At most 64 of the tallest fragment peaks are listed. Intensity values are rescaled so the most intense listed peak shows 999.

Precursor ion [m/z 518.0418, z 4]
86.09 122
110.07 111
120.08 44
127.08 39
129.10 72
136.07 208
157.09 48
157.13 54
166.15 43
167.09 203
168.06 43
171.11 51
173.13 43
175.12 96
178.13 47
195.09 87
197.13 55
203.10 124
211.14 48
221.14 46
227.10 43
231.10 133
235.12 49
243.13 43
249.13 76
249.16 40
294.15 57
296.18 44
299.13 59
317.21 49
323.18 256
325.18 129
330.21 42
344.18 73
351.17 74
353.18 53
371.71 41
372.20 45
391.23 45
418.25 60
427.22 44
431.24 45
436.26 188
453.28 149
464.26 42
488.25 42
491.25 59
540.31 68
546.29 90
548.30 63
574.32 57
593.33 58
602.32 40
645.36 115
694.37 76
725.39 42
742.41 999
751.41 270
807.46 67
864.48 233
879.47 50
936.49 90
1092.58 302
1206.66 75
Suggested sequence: KPINPSGGLIGVGHPVGASGVR - 90%
Modifications: none
Formula: C91H153N29O26
Explained intensity: 57%
Cleavages seen: 10 of 21
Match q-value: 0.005
Measured neutral mass: 2068.138 Da
Order not shown by the fragments: K1-N4, P5-G8, G11-V12, G17-V21
What each peak is:
| m/z | ion |
|---|---|
| 175.12 | y_1 |
| 546.29 | y_6 |
| 645.36 | y_7 |
| 742.41 | y_8 |
| 371.71 | y_8 2+ |
| 879.47 | y_9 |
| 936.49 | y_10 |
| 1092.58 | y_12 |
| 453.28 | b_4 |
| 751.41 | b_8 |
| 864.48 | b_9 |
| 725.39 | y_8-NH3 |
| 431.24 | y_9-H2O 2+ |
| 436.26 | b_4-NH3 |
| 167.09 | internal GH-CO |
| 195.09 | internal GH |
| 197.13 | internal PV |
| 235.12 | internal HP |
| 294.15 | internal VGH |
| 325.18 | internal PIN |
| 351.17 | internal GVGH |
| 86.09 | imm. L/I |
| 110.07 | imm. H |

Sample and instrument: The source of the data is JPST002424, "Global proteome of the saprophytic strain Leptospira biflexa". Leptospira biflexa cell proteins separated by SDS-PAGE; lanes cut into sections, in-gel digested, analysed by LC-MS/MS on a Q Exactive. Sample details: organism: Leptospira biflexa; strain: serovar Patoc strain Patoc 1 (Paris); fraction: gel section 5. Digestion enzyme: trypsin. Spectra from Q Exactive.